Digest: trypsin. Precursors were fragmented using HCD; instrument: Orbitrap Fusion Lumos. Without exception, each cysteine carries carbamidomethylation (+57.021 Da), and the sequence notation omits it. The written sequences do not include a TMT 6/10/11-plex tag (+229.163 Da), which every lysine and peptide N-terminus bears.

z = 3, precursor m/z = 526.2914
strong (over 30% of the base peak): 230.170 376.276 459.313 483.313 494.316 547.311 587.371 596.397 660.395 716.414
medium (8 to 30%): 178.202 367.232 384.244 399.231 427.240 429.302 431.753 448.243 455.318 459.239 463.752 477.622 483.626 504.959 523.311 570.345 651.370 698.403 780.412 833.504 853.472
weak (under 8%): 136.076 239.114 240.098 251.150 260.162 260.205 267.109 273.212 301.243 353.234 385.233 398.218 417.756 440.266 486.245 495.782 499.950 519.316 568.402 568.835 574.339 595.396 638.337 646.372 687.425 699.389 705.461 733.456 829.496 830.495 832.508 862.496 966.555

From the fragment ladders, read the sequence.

Neutral precursor mass: 1575.852 Da, from m/z 526.2914 at charge 3+.

The y ions, taken from the C-terminus, build up from water plus a proton (19.018):
y1 376.276: +357.258 = K(+229.16)
y2 523.311: +147.035 = M(+15.99)
y3 651.370: +128.059 = Q
y4 780.412: +129.042 = E
The whole peptide (MH+) lies 796.45 above the last y ion, matching a stretch of undetermined residues

b-ion ladder, read starting at the N-terminus, from a single proton (1.007):
b2 448.243: +447.236 = tentatively A + M(+15.99), or M + S, after taking off the terminal +229.16, order unknown
b3 547.311: +99.068 = V
b4 660.395: +113.084 = L/I

Between the cleavages of b 660.395 and y 780.412, by the precursor mass: 137.06 = H

Combined: <gap 447.236>VLHEQM(ox)K. These steps give only the mass of each gap. L is written for L/I.

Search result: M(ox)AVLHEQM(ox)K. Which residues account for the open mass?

447.236 = (tmt)-M(ox)A (calculated 447.235)
Its calculated mass is 1575.852 Da, and the precursor gives 1575.852.

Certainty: 0.99
Peak identities: 376.276 -> y1, 523.311 -> y2, 651.370 -> y3, 780.412 -> y4, 459.239 -> y5 2+, 448.243 -> b2, 547.311 -> b3, 660.395 -> b4, 399.231 -> b5 2+, 463.752 -> b6 2+, 459.313 -> y2-CH4SO, 587.371 -> y3-CH4SO, 716.414 -> y4-CH4SO, 853.472 -> y5-CH4SO, 427.240 -> y5-CH4SO 2+, 966.555 -> y6-CH4SO, 384.244 -> b2-CH4SO, 483.313 -> b3-CH4SO, 596.397 -> b4-CH4SO, 733.456 -> b5-CH4SO, 862.496 -> b6-CH4SO, 519.316 -> a3, 504.959 -> precursor-CH4SO 3+, 230.170 -> cleaved tag